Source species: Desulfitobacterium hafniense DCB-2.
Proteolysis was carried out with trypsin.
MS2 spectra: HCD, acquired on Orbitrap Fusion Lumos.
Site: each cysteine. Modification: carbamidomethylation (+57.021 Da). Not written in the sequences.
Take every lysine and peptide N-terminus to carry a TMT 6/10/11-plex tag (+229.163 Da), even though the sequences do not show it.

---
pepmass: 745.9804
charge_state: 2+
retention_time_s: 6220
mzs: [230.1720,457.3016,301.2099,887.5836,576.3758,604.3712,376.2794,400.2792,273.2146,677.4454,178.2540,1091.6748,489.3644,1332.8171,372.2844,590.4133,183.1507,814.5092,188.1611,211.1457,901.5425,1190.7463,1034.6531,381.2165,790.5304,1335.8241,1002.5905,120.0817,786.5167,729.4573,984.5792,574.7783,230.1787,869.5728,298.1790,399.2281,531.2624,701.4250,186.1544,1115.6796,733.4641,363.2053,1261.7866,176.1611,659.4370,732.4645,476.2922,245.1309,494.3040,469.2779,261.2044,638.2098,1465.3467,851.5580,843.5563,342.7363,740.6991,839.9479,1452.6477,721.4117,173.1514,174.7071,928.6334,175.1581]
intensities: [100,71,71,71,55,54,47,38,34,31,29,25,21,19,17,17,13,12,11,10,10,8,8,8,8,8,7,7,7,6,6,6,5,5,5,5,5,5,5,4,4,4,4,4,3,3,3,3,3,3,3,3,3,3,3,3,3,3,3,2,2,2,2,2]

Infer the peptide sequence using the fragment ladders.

The precursor m/z of 745.9804 at charge 2+ translates to a neutral mass of 1489.946 Da.

y ions, from the C-terminus, starting at water plus a proton (19.018):
y1 376.2794: +357.2616 = K(+229.16)
y2 489.3644: +113.0850 = L/I
y3 590.4133: +101.0489 = T
y4 677.4454: +87.0321 = S
y5 790.5304: +113.0850 = L/I
y6 887.5836: +97.0532 = P
y7 1034.6531: +147.0695 = F
y8 1091.6748: +57.0217 = G
y9 1190.7463: +99.0715 = V
End of the y ladder to MH+: 300.21 = A with the terminal +229.16

b series from the N-terminal end, starting value H+ (1.007):
b1 301.2099: +300.2026 = A with the terminal +229.16
b2 400.2792: +99.0693 = V
b3 457.3016: +57.0224 = G
b4 604.3712: +147.0696 = F
b5 701.4250: +97.0538 = P
b6 814.5092: +113.0842 = L/I
b7 901.5425: +87.0333 = S
b8 1002.5905: +101.0480 = T
b9 1115.6796: +113.0891 = L/I
Remainder from the last b ion to MH+ minus water: 357.26 = K(+229.16)

The match is AVGFPLSTLK (calculated mass 1489.927 Da). Note that the steps do not separate L from I.

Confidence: 99%
Annotated peaks: 376.2794 y1 +K, 489.3644 y2 +L, 590.4133 y3 +T, 677.4454 y4 +S, 790.5304 y5 +L, 887.5836 y6 +P, 1034.6531 y7 +F, 1091.6748 y8 +G, 1190.7463 y9 +V, 301.2099 b1 +A, 400.2792 b2 +V, 457.3016 b3 +G, 604.3712 b4 +F, 701.4250 b5 +P, 814.5092 b6 +L, 901.5425 b7 +S, 1002.5905 b8 +T, 1115.6796 b9 +L, 659.4370 y4-H2O, 869.5728 y6-H2O, 984.5792 b8-H2O, 273.2146 a1, 372.2844 a2, 576.3758 a4, 786.5167 a6, 183.1507 internal PL-CO, 211.1457 internal PL, 245.1309 internal FP, 298.1790 internal PLS, 399.2281 internal PLST, 120.0817 imm. F, 230.1720 whole tag